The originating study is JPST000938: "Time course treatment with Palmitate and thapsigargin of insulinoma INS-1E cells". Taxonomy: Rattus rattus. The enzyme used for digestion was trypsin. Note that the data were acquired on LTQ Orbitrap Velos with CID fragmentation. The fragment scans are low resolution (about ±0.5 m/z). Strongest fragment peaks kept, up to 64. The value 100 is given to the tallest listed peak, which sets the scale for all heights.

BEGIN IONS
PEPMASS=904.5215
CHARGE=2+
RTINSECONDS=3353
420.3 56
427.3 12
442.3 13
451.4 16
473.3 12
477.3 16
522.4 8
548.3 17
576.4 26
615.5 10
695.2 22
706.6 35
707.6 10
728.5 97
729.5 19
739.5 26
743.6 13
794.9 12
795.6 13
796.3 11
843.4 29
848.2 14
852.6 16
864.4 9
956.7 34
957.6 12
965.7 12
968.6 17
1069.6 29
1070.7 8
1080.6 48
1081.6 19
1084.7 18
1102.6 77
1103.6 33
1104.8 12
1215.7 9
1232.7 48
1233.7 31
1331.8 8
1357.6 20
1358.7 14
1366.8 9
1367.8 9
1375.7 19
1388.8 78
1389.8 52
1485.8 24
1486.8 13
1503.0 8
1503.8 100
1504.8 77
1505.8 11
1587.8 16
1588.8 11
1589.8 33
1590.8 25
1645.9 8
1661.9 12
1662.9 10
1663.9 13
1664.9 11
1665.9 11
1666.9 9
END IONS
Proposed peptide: [iTRAQ8plex]-DGVYILDLAAK[iTRAQ8plex] + a sodium ion in place of a proton (+21.982 Da) (site open)
Est. probability: 90%
From protein: ATP-citrate synthase (Acly, P16638)
Position in protein: 210-220
Labelled peaks: 1388.8 is y10, 1102.6 is b7, 420.3 is b1, 1389.8 is y10 isotope, 1232.7 is y8, 706.6 is y4, 956.7 is y6, 1103.6 is b7 isotope, 1233.7 is y8 isotope, 843.4 is y5, 1069.6 is y7, 739.5 is b4, 576.4 is b3, 695.2 is y10++, 1357.6 is b10, 1084.7 is b7-H2O, 548.3 is a3, 451.4 is y1, 477.3 is b2, 852.6 is b5, 1358.7 is b10 isotope, 957.6 is y6 isotope, 965.7 is b6, 707.6 is y4 isotope, 1215.7 is b8, 1070.7 is y7 isotope, 522.4 is y2, 1331.8 is y9